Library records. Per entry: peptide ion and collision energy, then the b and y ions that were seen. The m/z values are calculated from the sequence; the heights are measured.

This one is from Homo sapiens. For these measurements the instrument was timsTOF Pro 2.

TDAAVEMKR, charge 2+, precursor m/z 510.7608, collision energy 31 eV
217.082 <25> b2+
288.119 <653> b3+
303.214 <96> y2+
359.156 <167> b4+
434.254 <344> y3+
458.225 <27> b5+
563.297 <737> y4+
587.267 <115> b6+
662.365 <1000> y5+
733.403 <415> y6+
804.440 <631> y7+
919.467 <192> y8+

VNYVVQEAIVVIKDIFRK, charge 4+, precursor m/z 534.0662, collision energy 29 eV
377.182 <371> b3+
460.290 <791> y7++
476.250 <1000> b4+
563.366 <177> y4+
615.900 <403> y10++
678.393 <919> y5+
806.488 <436> y6+
1018.641 <161> y8+
1117.709 <177> y9+

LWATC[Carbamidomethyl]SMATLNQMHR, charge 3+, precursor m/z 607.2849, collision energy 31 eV
450.229 <607> y7++
685.320 <1000> y5+
798.404 <333> y6+
899.452 <583> y7+
921.396 <476> b8+
1022.443 <619> b9+

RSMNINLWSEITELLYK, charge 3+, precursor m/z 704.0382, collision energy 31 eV
301.658 <181> b5++
310.176 <261> y2+
383.721 <427> y6++
415.221 <72> b7++
423.260 <457> y3+
489.224 <290> b4+
508.261 <1000> b8++
536.344 <319> y4+
548.300 <370> y9++
602.308 <159> b5+
641.340 <420> y10++
665.387 <196> y5+
716.351 <362> b6+
766.435 <341> y6+
829.435 <594> b7+
879.519 <80> y7+
1008.561 <174> y8+
1015.514 <232> b8+
1095.593 <768> y9+
1102.546 <80> b9+
1231.589 <449> b10+
1281.672 <536> y10+
1394.757 <145> y11+
1508.800 <290> y12+

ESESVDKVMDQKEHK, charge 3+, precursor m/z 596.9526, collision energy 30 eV
284.172 <86> y2+
335.188 <383> y5++
346.124 <602> b3+
413.214 <109> y3+
433.157 <406> b4+
458.221 <500> y7++
503.232 <78> b9++
507.755 <617> y8++
541.309 <273> y4+
571.803 <430> y9++
629.316 <945> y10++
647.252 <266> b6+
669.368 <1000> y5+
678.851 <828> y11++
722.367 <414> y12++
753.343 <477> b13++
775.347 <398> b7+
784.395 <281> y6+
786.888 <164> y13++
821.872 <602> b14++
830.404 <789> y14++
874.415 <86> b8+
915.435 <797> y7+
1005.456 <211> b9+
1014.504 <461> y8+
1120.483 <94> b10+
1142.599 <195> y9+
1257.626 <109> y10+
1505.679 <86> b13+

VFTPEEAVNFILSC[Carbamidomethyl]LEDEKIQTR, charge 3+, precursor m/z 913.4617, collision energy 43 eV
517.309 <553> y4+
689.835 <1000> y11++
774.447 <290> y6+
889.474 <526> y7+
1018.516 <619> y8+
1018.528 <710> y17++
1131.600 <592> y9+
1147.570 <895> y19++
1282.633 <342> b22++
1360.715 <303> b12+
1378.663 <316> y11+
1607.777 <487> b14+

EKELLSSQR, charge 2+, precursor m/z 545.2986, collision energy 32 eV
303.178 <99> y2+
387.187 <287> b3+
477.242 <1000> y4+
590.326 <109> y5+
703.410 <376> y6+
832.452 <802> y7+
960.547 <634> y8+

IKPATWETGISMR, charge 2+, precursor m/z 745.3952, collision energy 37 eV
242.186 <750> b2+
339.239 <115> b3+
393.191 <240> y3+
506.276 <115> y4+
563.297 <594> y5+
664.345 <500> y6+
697.403 <260> b6+
793.387 <604> y7+
826.446 <677> b7+
979.467 <104> y8+
1080.514 <219> y9+
1151.551 <375> y10+
1248.604 <1000> y11+

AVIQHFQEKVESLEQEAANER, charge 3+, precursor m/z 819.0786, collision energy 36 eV
284.197 <651> b3+
409.194 <582> y7++
412.255 <279> b4+
418.204 <128> y3+
489.242 <570> y4+
530.257 <302> y9++
541.293 <244> b9++
549.314 <360> b5+
560.279 <512> y5+
573.773 <628> y10++
590.827 <302> b10++
655.349 <442> b11++
689.321 <1000> y6+
696.383 <721> b6+
751.876 <302> y13++
755.407 <302> b13++
817.380 <604> y7+
819.928 <395> b14++
824.441 <395> b7+
880.427 <302> y15++
883.957 <116> b15++
946.422 <849> y8+
948.479 <151> b16++
953.484 <430> b8+
953.961 <826> y16++
1022.490 <954> y17++
1059.506 <128> y9+
1076.537 <395> b19++
1081.579 <116> b9+
1086.519 <337> y18++
1146.539 <174> y10+
1275.581 <151> y11+
1374.650 <616> y12+
1509.806 <314> b13+

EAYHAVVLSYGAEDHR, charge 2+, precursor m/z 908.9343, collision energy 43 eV
312.178 <374> y2+
427.205 <234> y3+
501.209 <757> b4+
572.246 <851> b5+
627.284 <467> y5+
671.315 <607> b6+
684.306 <393> y6+
770.383 <1000> b7+
847.369 <140> y7+
883.467 <299> b8+
934.401 <766> y8+
970.499 <252> b9+
1047.485 <710> y9+
1133.563 <794> b10+
1146.554 <551> y10+
1245.622 <467> y11+
1316.659 <458> y12+
1390.664 <533> b13+
1453.718 <383> y13+
1505.691 <93> b14+

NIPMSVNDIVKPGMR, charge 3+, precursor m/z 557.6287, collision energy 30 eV
294.668 <525> y5++
363.181 <170> y3+
400.744 <553> y7++
460.234 <1000> y4+
564.813 <503> y10++
588.329 <284> y5+
608.329 <426> y11++
673.850 <319> y12++
687.397 <156> y6+
722.376 <213> y13++
800.481 <291> y7+
915.508 <482> y8+
1029.551 <156> y9+
1215.651 <71> y11+
1346.692 <284> y12+

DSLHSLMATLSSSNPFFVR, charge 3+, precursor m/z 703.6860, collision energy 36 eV
540.241 <702> b5+
653.325 <1000> b6+
665.377 <754> y5+
855.403 <807> b8+
866.452 <368> y7+
1040.516 <877> y9+